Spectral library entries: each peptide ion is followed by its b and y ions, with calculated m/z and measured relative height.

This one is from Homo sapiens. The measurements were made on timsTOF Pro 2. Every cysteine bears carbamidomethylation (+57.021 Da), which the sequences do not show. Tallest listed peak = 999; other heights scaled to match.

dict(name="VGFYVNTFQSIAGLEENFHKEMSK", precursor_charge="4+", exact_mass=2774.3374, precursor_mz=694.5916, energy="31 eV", mz_array=[365.19, 467.23, 566.30, 575.27, 639.79, 724.85, 760.36, 860.42, 924.45, 997.99, 1143.55, 1149.54], intensity_array=[266, 330, 266, 584, 276, 691, 819, 999, 553, 106, 351, 712], assignment=["y3", "b4", "b5", "y9++", "y10++", "y12++", "y13++", "y15++", "y16++", "y17++", "b10", "y9"])

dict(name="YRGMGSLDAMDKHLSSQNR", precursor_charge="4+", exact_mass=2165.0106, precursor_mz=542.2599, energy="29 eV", mz_array=[320.17, 417.22, 421.22, 504.25, 508.23, 542.78, 565.26, 591.28, 608.30, 643.82, 652.29, 701.33, 704.37, 765.37, 841.43, 880.40, 951.44, 969.52, 1084.55], intensity_array=[313, 160, 146, 539, 673, 326, 180, 460, 353, 539, 999, 313, 320, 73, 240, 140, 160, 220, 160], assignment=["b2", "y3", "y7++", "y4", "b4", "y9++", "b5", "y5", "y10++", "y11++", "b6", "y12++", "y6", "b7", "y7", "b8", "b9", "y8", "y9"])

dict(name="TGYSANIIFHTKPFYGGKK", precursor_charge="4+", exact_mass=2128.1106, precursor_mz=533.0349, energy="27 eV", mz_array=[322.14, 332.23, 389.25, 513.29, 552.31, 581.82, 655.36, 711.90, 796.44, 825.46, 904.50, 924.53, 1162.64, 1309.71], intensity_array=[881, 196, 108, 431, 108, 392, 999, 539, 98, 411, 490, 235, 353, 215], assignment=["b3", "y3", "y4", "y9++", "y5", "y10++", "y11++", "y12++", "y7", "y14++", "y16++", "y8", "y10", "y11"])

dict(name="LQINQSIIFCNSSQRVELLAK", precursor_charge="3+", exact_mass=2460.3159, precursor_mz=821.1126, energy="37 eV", mz_array=[242.15, 331.23, 355.23, 444.32, 469.28, 684.37, 702.87, 776.40, 832.94, 889.49, 933.00, 997.03, 1009.51, 1043.62, 1054.05, 1110.59, 1122.59, 1158.11, 1664.88], intensity_array=[330, 443, 474, 669, 391, 319, 639, 536, 474, 247, 453, 422, 443, 103, 999, 711, 237, 422, 258], assignment=["b2", "y3", "b3", "y4", "b4", "b6", "y12++", "y13++", "y14++", "y15++", "y16++", "y17++", "b17++", "y9", "y18++", "y19++", "b19++", "b20++", "y14"])

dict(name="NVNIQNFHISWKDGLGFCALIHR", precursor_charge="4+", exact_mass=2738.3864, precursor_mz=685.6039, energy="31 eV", mz_array=[312.18, 328.16, 385.21, 425.26, 441.25, 458.74, 487.26, 538.35, 543.80, 569.30, 572.31, 609.38, 769.41, 830.42, 830.42, 886.97, 916.48, 955.50, 967.47, 973.50, 986.00, 1029.03, 1086.05, 1086.59, 1143.61, 1150.08, 1167.59, 1258.64], intensity_array=[198, 579, 412, 721, 214, 476, 317, 79, 999, 579, 365, 452, 341, 190, 182, 166, 516, 460, 452, 206, 270, 611, 563, 373, 103, 404, 238, 79], assignment=["y2", "b3", "y6++", "y3", "b4", "y7++", "y8++", "y4", "y9++", "b5", "y10++", "y5", "y6", "b7", "y14++", "y15++", "y7", "y16++", "b8", "y8", "b17++", "y17++", "y18++", "y9", "y10", "y19++", "b10", "y11"])

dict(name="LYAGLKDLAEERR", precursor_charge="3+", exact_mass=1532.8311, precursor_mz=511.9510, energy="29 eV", mz_array=[277.15, 387.22, 460.26, 508.78, 565.32, 593.83, 602.32, 629.35, 710.88, 773.43, 888.45], intensity_array=[591, 274, 148, 77, 302, 999, 324, 197, 352, 70, 331], assignment=["b2", "y6++", "y3", "y8++", "y9++", "y10++", "b11++", "y11++", "y12++", "y6", "y7"])

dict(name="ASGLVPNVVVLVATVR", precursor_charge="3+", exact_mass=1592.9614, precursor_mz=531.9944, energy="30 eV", mz_array=[375.24, 428.25, 446.27, 545.34, 658.42, 738.41, 757.49, 856.56, 936.55, 955.63, 1069.67, 1166.73], intensity_array=[788, 295, 886, 999, 408, 380, 535, 169, 802, 450, 394, 563], assignment=["y3", "b5", "y4", "y5", "y6", "b8", "y7", "y8", "b10", "y9", "y10", "y11"])

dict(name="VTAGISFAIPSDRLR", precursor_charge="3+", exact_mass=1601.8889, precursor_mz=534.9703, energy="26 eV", mz_array=[372.21, 444.30, 464.27, 537.81, 581.32, 637.86, 666.38, 701.89, 743.42, 752.42, 1074.61], intensity_array=[408, 118, 473, 644, 494, 655, 784, 999, 569, 473, 451], assignment=["y6++", "y3", "y8++", "y9++", "y10++", "y11++", "y12++", "y13++", "y6", "y14++", "y9"])

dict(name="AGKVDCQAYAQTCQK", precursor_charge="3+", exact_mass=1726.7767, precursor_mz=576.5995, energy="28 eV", mz_array=[435.20, 471.26, 536.25, 631.29, 647.30, 664.31, 735.35, 898.41, 1064.48], intensity_array=[428, 238, 412, 460, 333, 333, 999, 539, 333], assignment=["y3", "b5", "y4", "b6", "b12++", "y5", "y6", "y7", "b10"])

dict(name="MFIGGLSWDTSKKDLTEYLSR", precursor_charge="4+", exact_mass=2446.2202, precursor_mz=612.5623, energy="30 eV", mz_array=[375.24, 538.30, 626.85, 667.34, 720.89, 768.39, 778.40, 871.44, 881.47, 914.96, 1028.52, 1339.72], intensity_array=[849, 716, 849, 483, 999, 216, 649, 699, 799, 816, 799, 166], assignment=["y3", "y4", "y10++", "y5", "y12++", "y6", "y13++", "y14++", "y7", "y15++", "y18++", "y11"])

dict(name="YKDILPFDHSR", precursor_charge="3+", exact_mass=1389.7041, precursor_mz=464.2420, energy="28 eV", mz_array=[262.15, 331.16, 379.68, 399.21, 407.19, 436.22, 514.24, 520.28, 614.33, 633.36, 661.31, 730.41, 758.36, 871.44, 984.53], intensity_array=[82, 500, 802, 999, 188, 860, 696, 213, 532, 188, 672, 221, 843, 90, 82], assignment=["y2", "y5++", "y6++", "y3", "b3", "y7++", "y4", "b4", "y10++", "b5", "y5", "b6", "y6", "y7", "y8"])

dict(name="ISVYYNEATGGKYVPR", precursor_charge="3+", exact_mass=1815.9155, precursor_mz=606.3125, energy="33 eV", mz_array=[272.17, 371.24, 439.25, 463.26, 474.77, 534.30, 539.29, 596.31, 642.32, 662.40, 677.84, 719.42, 740.36, 759.37, 776.44, 852.42, 877.49, 948.53, 1077.57, 1191.61, 1354.68], intensity_array=[170, 211, 530, 394, 285, 292, 679, 693, 177, 177, 279, 75, 496, 177, 999, 163, 170, 320, 238, 68, 177], assignment=["y2", "y3", "y8++", "b4", "y9++", "y4", "y10++", "y11++", "b12++", "y5", "y12++", "y6", "b6", "y13++", "y7", "y15++", "y8", "y9", "y10", "y11", "y12"])